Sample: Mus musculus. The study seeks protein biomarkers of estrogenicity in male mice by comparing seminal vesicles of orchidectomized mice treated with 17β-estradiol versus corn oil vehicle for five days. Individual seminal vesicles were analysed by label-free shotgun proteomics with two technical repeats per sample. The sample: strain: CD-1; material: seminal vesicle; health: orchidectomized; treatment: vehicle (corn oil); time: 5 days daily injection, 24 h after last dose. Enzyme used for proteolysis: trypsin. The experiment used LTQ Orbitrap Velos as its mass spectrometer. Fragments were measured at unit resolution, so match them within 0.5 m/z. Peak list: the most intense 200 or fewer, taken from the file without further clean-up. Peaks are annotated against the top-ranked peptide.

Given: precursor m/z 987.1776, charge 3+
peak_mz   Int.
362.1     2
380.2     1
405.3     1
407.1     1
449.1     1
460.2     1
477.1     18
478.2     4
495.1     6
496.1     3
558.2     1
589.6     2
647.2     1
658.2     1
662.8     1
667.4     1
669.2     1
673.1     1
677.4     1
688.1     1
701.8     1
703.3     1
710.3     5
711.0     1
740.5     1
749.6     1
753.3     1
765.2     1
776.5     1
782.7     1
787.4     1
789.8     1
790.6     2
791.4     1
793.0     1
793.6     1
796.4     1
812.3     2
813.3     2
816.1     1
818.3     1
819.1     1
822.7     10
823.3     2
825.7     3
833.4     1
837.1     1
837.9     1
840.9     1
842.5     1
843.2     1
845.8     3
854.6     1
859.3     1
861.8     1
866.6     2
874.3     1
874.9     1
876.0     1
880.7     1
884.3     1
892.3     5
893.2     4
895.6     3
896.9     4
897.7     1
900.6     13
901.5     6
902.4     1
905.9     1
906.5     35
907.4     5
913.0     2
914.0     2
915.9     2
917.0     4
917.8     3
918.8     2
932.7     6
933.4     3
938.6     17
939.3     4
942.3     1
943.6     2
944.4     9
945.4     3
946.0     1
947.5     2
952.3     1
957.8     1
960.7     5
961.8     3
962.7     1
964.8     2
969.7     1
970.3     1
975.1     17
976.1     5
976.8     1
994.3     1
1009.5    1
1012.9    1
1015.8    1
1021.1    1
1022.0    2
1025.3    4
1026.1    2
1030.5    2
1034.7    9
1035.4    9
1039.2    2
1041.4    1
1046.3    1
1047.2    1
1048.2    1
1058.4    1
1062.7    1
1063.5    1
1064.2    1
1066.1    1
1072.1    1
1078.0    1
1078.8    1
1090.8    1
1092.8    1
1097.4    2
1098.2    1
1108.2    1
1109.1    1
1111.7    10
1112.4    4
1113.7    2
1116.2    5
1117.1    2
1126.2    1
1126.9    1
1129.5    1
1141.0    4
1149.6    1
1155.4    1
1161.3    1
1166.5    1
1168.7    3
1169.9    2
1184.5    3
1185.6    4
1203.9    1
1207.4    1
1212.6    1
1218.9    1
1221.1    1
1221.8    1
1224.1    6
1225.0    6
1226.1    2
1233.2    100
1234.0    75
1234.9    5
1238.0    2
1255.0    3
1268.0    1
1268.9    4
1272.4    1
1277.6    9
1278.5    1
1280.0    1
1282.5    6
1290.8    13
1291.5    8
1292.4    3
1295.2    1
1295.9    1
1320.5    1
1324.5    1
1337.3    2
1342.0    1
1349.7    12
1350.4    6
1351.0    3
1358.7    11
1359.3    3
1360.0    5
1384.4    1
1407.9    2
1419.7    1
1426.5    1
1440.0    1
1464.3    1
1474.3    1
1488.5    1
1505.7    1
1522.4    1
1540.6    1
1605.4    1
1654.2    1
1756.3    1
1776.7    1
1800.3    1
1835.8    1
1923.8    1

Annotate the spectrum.
1185.6	y9
812.3	y13^2
1034.7	y17^2
1116.2	y18^2 +Y
1233.2	y20^2 +PH
822.7	y20^3
1290.8	y21^2 +D
944.4	y23^3 +LH
495.1	b4
892.3	b7 +PHY
1277.6	b21^2
1358.7	b22^2 +Y
1168.7	y9-17
362.1	b3-18
477.1	b4-18
1349.7	b22-18^2
906.5	b22^3 or y22^3
938.6	b23^3 or y23-18^3
478.2	b4-18 iso1

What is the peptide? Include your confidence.
- ELHDPHYFSPIGFPHKRPHFLYPK [confident, 99%]

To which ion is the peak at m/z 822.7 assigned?
m/z 822.7 = y20^3; the last 20 residues (PHYFSPIGFPHKRPHFLYPK), charge 3+.

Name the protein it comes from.
Clusterin (Clu, Q06890), residues 198 to 221.

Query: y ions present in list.
y9, y13, y17, y18, y20, y21 and y23.

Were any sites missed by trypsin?
1 found, after K16.